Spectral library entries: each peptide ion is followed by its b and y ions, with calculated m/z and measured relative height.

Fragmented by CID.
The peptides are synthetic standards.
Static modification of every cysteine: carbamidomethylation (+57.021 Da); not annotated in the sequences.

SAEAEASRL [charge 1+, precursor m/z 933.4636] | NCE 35
mz:288.203; int:0.020; assignment:y2
mz:359.156; int:0.040; assignment:b4
mz:375.235; int:0.020; assignment:y3
mz:446.272; int:0.370; assignment:y4
mz:488.199; int:0.050; assignment:b5
mz:559.236; int:0.080; assignment:b6
mz:575.315; int:0.030; assignment:y5
mz:646.268; int:1.000; assignment:b7
mz:775.394; int:0.060; assignment:y7
mz:802.369; int:0.410; assignment:b8
mz:846.432; int:0.020; assignment:y8

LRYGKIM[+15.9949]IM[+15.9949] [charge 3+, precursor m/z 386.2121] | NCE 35
mz:166.053; int:0.160; assignment:y1
mz:270.192; int:0.020; assignment:b2
mz:279.137; int:0.060; assignment:y2
mz:366.232; int:0.040; assignment:b6++
mz:439.749; int:0.140; assignment:b7++
mz:496.292; int:1.000; assignment:b8++

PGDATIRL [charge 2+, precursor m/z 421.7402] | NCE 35
mz:132.102; int:0.020; assignment:y1
mz:155.081; int:0.210; assignment:b2
mz:270.108; int:0.540; assignment:b3
mz:288.203; int:0.150; assignment:y2
mz:341.146; int:0.340; assignment:b4
mz:356.193; int:0.650; assignment:b7++
mz:401.287; int:0.310; assignment:y3
mz:442.193; int:0.060; assignment:b5
mz:502.335; int:0.690; assignment:y4
mz:555.277; int:0.040; assignment:b6
mz:573.372; int:0.520; assignment:y5
mz:688.399; int:0.700; assignment:y6
mz:711.378; int:0.030; assignment:b7
mz:745.420; int:1.000; assignment:y7

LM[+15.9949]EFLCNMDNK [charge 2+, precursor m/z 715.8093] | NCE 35
mz:261.127; int:0.280; assignment:b2
mz:376.183; int:0.110; assignment:y3
mz:390.169; int:0.180; assignment:b3
mz:391.152; int:0.020; assignment:y6++
mz:507.223; int:0.110; assignment:y4
mz:521.228; int:0.030; assignment:y8++
mz:537.238; int:0.200; assignment:b4
mz:621.266; int:0.200; assignment:y5
mz:650.322; int:0.260; assignment:b5
mz:659.267; int:0.190; assignment:y10++
mz:781.297; int:0.620; assignment:y6
mz:810.352; int:0.120; assignment:b6
mz:894.381; int:0.420; assignment:y7
mz:924.395; int:0.060; assignment:b7
mz:1041.449; int:0.410; assignment:y8
mz:1055.436; int:0.110; assignment:b8
mz:1170.492; int:1.000; assignment:y9
mz:1284.506; int:0.070; assignment:b10

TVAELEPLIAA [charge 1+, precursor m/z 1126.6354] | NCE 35
mz:484.313; int:0.170; assignment:y5
mz:613.356; int:0.020; assignment:y6
mz:643.330; int:0.060; assignment:b6
mz:726.440; int:0.020; assignment:y7
mz:740.383; int:0.020; assignment:b7
mz:853.467; int:0.130; assignment:b8
mz:855.482; int:0.020; assignment:y8
mz:926.519; int:0.040; assignment:y9
mz:966.551; int:1.000; assignment:b9
mz:1037.588; int:0.570; assignment:b10

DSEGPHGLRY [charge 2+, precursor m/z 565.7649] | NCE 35
mz:323.177; int:0.160; assignment:y5++
mz:338.182; int:0.070; assignment:y2
mz:371.703; int:0.060; assignment:y6++
mz:389.130; int:0.010; assignment:b4
mz:400.214; int:0.360; assignment:y7++
mz:451.266; int:0.050; assignment:y3
mz:464.735; int:0.080; assignment:y8++
mz:475.228; int:0.270; assignment:b9++
mz:508.288; int:1.000; assignment:y4
mz:623.242; int:0.120; assignment:b6
mz:645.347; int:0.070; assignment:y5
mz:680.263; int:0.030; assignment:b7
mz:742.399; int:0.140; assignment:y6
mz:793.348; int:0.040; assignment:b8
mz:799.421; int:0.170; assignment:y7
mz:928.464; int:0.020; assignment:y8

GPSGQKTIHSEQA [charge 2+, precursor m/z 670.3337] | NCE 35
mz:218.114; int:0.040; assignment:y2
mz:328.672; int:0.020; assignment:b7++
mz:347.156; int:0.020; assignment:y3
mz:427.194; int:0.050; assignment:b5
mz:434.188; int:0.060; assignment:y4
mz:453.743; int:0.050; assignment:b9++
mz:497.259; int:0.030; assignment:b10++
mz:549.781; int:0.090; assignment:y10++
mz:555.289; int:0.080; assignment:b6
mz:561.781; int:0.080; assignment:b11++
mz:571.247; int:0.210; assignment:y5
mz:593.297; int:0.060; assignment:y11++
mz:625.810; int:1.000; assignment:b12++
mz:656.336; int:0.060; assignment:b7
mz:684.331; int:0.030; assignment:y6
mz:769.420; int:0.190; assignment:b8
mz:785.379; int:0.080; assignment:y7
mz:906.479; int:0.340; assignment:b9
mz:913.474; int:0.050; assignment:y8
mz:993.511; int:0.120; assignment:b10
mz:1041.532; int:0.020; assignment:y9
mz:1098.554; int:0.020; assignment:y10
mz:1122.554; int:0.170; assignment:b11
mz:1185.586; int:0.030; assignment:y11

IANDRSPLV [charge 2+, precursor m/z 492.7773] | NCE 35
mz:185.128; int:0.130; assignment:b2
mz:231.170; int:0.030; assignment:y2
mz:299.171; int:0.020; assignment:b3
mz:328.223; int:0.100; assignment:y3
mz:329.169; int:0.020; assignment:b6++
mz:377.696; int:0.090; assignment:b7++
mz:400.717; int:0.870; assignment:y7++
mz:414.198; int:0.030; assignment:b4
mz:415.255; int:0.100; assignment:y4
mz:434.238; int:1.000; assignment:b8++
mz:436.235; int:0.090; assignment:y8++
mz:570.299; int:0.050; assignment:b5
mz:571.356; int:0.040; assignment:y5
mz:657.331; int:0.130; assignment:b6
mz:686.383; int:0.050; assignment:y6
mz:754.384; int:0.130; assignment:b7
mz:800.426; int:0.330; assignment:y7
mz:867.468; int:0.160; assignment:b8
mz:871.463; int:0.070; assignment:y8

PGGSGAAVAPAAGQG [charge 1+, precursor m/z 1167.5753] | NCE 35
mz:356.156; int:0.010; assignment:b5
mz:427.194; int:0.062; assignment:b6
mz:498.231; int:0.155; assignment:b7
mz:500.246; int:0.794; assignment:y6
mz:571.283; int:0.814; assignment:y7
mz:597.299; int:0.381; assignment:b8
mz:668.336; int:1.000; assignment:b9
mz:670.352; int:0.082; assignment:y8
mz:741.389; int:0.082; assignment:y9
mz:765.389; int:0.082; assignment:b10
mz:812.426; int:0.021; assignment:y10
mz:836.426; int:0.299; assignment:b11
mz:869.448; int:0.052; assignment:y11
mz:907.463; int:0.608; assignment:b12
mz:956.480; int:0.021; assignment:y12
mz:964.485; int:0.165; assignment:b13
mz:1013.501; int:0.144; assignment:y13
mz:1070.522; int:0.031; assignment:y14
mz:1092.543; int:0.619; assignment:b14

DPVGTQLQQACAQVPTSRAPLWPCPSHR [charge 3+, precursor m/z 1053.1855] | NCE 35
mz:470.225; int:0.030; assignment:b5
mz:496.263; int:0.020; assignment:y4
mz:598.283; int:0.050; assignment:b6
mz:656.293; int:0.020; assignment:y5
mz:688.854; int:0.020; assignment:y11++
mz:711.367; int:0.080; assignment:b7
mz:732.370; int:0.020; assignment:y12++
mz:753.346; int:0.200; assignment:y6
mz:782.894; int:0.020; assignment:y13++
mz:831.420; int:1.000; assignment:y14++
mz:839.426; int:0.070; assignment:b8
mz:880.954; int:0.200; assignment:y15++
mz:939.425; int:0.070; assignment:y7
mz:944.984; int:0.080; assignment:y16++
mz:967.484; int:0.070; assignment:b9
mz:969.479; int:0.030; assignment:b18++
mz:980.502; int:0.130; assignment:y17++
mz:1004.997; int:0.040; assignment:b19++
mz:1038.521; int:0.090; assignment:b10
mz:1060.517; int:0.030; assignment:y18++
mz:1096.036; int:0.320; assignment:y19++
mz:1110.066; int:0.040; assignment:b21++
mz:1149.562; int:0.060; assignment:y9
mz:1160.065; int:0.280; assignment:y20++
mz:1198.552; int:0.030; assignment:b11
mz:1203.105; int:0.050; assignment:b22++
mz:1220.599; int:0.020; assignment:y10
mz:1224.095; int:0.400; assignment:y21++
mz:1251.632; int:0.010; assignment:b23++
mz:1269.589; int:0.010; assignment:b12
mz:1280.637; int:0.270; assignment:y22++
mz:1331.647; int:0.020; assignment:b24++
mz:1344.666; int:0.150; assignment:y23++
mz:1376.700; int:0.020; assignment:y11
mz:1380.173; int:0.010; assignment:b25++
mz:1395.190; int:0.110; assignment:y24++
mz:1397.648; int:0.040; assignment:b13
mz:1423.700; int:0.400; assignment:y25++
mz:1463.732; int:0.010; assignment:y12
mz:1473.235; int:0.050; assignment:y26++
mz:1492.219; int:0.040; assignment:b27++
mz:1496.716; int:0.120; assignment:b14

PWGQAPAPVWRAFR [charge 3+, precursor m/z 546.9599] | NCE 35
mz:284.139; int:0.120; assignment:b2
mz:341.161; int:0.010; assignment:b3
mz:466.267; int:0.030; assignment:y7++
mz:469.219; int:0.030; assignment:b4
mz:501.785; int:0.030; assignment:y8++
mz:540.257; int:0.060; assignment:b5
mz:585.830; int:0.170; assignment:y10++
mz:649.859; int:0.070; assignment:y11++
mz:678.370; int:1.000; assignment:y12++
mz:771.410; int:0.250; assignment:y13++

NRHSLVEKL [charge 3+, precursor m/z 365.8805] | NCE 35
mz:132.102; int:0.090; assignment:y1
mz:195.123; int:0.010; assignment:y3++
mz:204.609; int:0.090; assignment:b3++
mz:244.658; int:0.010; assignment:y4++
mz:248.125; int:0.190; assignment:b4++
mz:260.197; int:0.080; assignment:y2
mz:271.151; int:0.040; assignment:b2
mz:301.200; int:0.030; assignment:y5++
mz:304.667; int:0.200; assignment:b5++
mz:344.716; int:0.170; assignment:y6++
mz:354.201; int:1.000; assignment:b6++
mz:389.239; int:0.080; assignment:y3
mz:408.210; int:0.230; assignment:b3
mz:413.245; int:0.030; assignment:y7++
mz:418.722; int:0.150; assignment:b7++
mz:482.770; int:0.530; assignment:b8++
mz:488.308; int:0.490; assignment:y4
mz:491.296; int:0.720; assignment:y8++
mz:495.242; int:0.090; assignment:b4
mz:601.392; int:0.080; assignment:y5
mz:608.326; int:0.040; assignment:b5
mz:688.424; int:0.040; assignment:y6
mz:707.395; int:0.070; assignment:b6
mz:836.437; int:0.040; assignment:b7